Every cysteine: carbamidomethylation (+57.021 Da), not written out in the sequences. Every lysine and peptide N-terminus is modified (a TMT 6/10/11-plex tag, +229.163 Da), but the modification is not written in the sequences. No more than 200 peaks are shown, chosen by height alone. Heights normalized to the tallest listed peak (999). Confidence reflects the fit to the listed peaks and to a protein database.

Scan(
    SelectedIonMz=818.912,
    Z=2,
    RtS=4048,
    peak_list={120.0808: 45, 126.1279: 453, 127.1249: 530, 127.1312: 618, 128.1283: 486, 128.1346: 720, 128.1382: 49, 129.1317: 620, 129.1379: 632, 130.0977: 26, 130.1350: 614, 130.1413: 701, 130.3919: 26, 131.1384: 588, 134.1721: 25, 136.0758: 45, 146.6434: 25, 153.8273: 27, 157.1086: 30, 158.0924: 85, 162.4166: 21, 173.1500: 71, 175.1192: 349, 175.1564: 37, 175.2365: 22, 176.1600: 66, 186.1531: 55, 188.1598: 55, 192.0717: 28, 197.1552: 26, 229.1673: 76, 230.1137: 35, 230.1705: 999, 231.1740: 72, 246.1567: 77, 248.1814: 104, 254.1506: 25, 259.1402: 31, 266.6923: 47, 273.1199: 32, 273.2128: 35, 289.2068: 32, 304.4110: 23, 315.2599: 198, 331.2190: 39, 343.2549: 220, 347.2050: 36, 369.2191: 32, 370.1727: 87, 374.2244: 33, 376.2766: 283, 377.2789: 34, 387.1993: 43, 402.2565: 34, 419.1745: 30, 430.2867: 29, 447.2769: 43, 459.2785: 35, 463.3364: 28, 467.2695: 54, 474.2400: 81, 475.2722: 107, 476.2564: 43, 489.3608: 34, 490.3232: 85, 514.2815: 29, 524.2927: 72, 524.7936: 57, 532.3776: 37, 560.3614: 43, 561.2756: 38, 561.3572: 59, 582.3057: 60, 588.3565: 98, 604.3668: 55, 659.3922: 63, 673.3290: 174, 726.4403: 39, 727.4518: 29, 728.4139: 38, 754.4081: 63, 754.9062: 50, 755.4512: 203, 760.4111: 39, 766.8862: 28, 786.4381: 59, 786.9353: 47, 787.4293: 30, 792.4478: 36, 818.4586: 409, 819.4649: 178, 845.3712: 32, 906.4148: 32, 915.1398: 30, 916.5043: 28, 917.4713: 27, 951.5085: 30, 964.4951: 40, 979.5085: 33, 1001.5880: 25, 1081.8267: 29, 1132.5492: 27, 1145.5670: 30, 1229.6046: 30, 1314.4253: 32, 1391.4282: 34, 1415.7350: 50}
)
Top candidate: LFNTSGDATNPDR
Conf.: firm, 99%
Formula: C66[13C]4H110N19[15N]O25
Backbone bonds with an ion: 7 of 12
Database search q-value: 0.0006
Protein match: Ubiquitin carboxyl-terminal hydrolase 12 (Usp12, Q9D9M2)
Precursor neutral mass: 1635.809 Da
Identified fragments: 120.0808 = imm F, 126.1279 = reporter ion, 127.1249 = reporter ion, 127.1312 = reporter ion, 128.1283 = reporter ion, 128.1346 = reporter ion, 128.1382 = reporter ion, 129.1317 = reporter ion, 129.1379 = reporter ion, 130.1350 = reporter ion, 130.1413 = reporter ion, 131.1384 = reporter ion, 157.1086 = y1-H2O+, 158.0924 = y1-NH3+, 175.1192 = y1+, 230.1705 = whole tag, 231.1740 = whole tag iso1, 273.1199 = y2-NH3+, 315.2599 = a1+, 343.2549 = b1+, 370.1727 = y3-NH3+, 387.1993 = y3+, 490.3232 = b2+, 604.3668 = b3+, 673.3290 = y6+, 792.4478 = b5+, 845.3712 = y8+, 964.4951 = b7+

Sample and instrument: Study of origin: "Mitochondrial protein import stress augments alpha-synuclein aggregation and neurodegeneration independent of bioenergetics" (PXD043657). The sample is from Mus musculus. Sample details: material: spinal cord, Triton X-100 insoluble fraction; extract: 0.5% Triton X-100 insoluble fraction. The digest was prepared with trypsin. Tandem mass spectra were obtained on Orbitrap Fusion Lumos.